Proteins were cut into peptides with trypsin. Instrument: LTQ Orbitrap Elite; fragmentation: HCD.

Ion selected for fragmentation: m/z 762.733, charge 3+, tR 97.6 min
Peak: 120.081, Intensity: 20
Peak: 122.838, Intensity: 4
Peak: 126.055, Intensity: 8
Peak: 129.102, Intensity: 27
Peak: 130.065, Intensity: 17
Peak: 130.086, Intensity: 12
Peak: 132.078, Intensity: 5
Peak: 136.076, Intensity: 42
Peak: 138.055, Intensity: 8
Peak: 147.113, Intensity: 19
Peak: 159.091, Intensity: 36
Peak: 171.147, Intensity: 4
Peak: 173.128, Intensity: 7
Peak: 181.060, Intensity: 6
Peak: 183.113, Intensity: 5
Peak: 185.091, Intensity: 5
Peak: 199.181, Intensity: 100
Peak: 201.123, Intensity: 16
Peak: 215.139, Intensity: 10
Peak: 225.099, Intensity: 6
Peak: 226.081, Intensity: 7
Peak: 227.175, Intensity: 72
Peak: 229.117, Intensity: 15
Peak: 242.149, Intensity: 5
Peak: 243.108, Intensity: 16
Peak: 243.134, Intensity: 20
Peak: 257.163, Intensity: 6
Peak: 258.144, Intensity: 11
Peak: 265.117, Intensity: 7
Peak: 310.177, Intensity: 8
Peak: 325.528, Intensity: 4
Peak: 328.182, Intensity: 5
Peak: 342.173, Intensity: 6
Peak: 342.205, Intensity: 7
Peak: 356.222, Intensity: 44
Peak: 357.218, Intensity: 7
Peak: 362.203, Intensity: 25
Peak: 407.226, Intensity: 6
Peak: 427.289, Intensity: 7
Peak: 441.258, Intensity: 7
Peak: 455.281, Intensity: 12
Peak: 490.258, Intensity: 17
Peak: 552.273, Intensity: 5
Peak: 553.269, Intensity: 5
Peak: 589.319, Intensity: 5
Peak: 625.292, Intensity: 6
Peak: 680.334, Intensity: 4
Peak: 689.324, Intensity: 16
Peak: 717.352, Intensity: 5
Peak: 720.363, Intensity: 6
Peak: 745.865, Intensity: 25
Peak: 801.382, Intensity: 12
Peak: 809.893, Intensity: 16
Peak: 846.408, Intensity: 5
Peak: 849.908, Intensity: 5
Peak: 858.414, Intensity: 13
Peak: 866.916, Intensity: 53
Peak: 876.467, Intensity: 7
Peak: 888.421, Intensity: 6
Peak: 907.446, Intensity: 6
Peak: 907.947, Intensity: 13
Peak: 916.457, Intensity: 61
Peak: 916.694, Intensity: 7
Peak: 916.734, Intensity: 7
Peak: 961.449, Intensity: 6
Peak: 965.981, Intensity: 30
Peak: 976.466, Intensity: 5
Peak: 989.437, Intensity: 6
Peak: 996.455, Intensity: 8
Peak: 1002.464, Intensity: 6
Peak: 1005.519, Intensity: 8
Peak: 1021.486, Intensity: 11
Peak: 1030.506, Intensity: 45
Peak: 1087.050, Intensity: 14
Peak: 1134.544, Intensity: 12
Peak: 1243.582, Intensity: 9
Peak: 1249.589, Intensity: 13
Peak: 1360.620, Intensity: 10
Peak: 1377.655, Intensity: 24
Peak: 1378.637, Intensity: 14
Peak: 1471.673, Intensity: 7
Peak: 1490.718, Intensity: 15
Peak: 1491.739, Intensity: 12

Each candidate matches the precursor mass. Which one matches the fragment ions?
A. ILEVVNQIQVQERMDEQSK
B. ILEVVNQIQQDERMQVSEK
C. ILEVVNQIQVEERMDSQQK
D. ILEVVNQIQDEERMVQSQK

Answer: D

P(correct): 99%
What each peak is: 199.181 is a2, 227.175 is b2, 916.457 is y15(2+), 866.916 is y14(2+), 1030.506 is y17(2+), 356.222 is b3, 965.981 is y16(2+), 129.102 is y1-H2O, 362.203 is y3, 745.865 is y12(2+), 1377.655 is y11, 243.134 is LE internal, 147.113 is y1, 490.258 is y4, 243.108 is NQ internal, 201.123 is EV-CO internal, 809.893 is y13(2+), 689.324 is y11(2+), 229.117 is EV internal, 1490.718 is y12, 1087.050 is y18(2+), 1249.589 is y10, 907.947 is y15-NH3(2+), 858.414 is y14-NH3(2+), 801.382 is y13-NH3(2+), 455.281 is b4, 130.086 is y1-NH3, 1134.544 is y9, 1021.486 is y17-H2O(2+), 258.144 is y2-NH3, 215.139 is LE-CO internal, 1360.620 is y11-NH3, 1005.519 is y8, 427.289 is a4, 876.467 is y7, 720.363 is y6, 625.292 is y10(2+), 907.446 is y15-H2O(2+), 257.163 is y2-H2O, 589.319 is y5, 242.149 is QI internal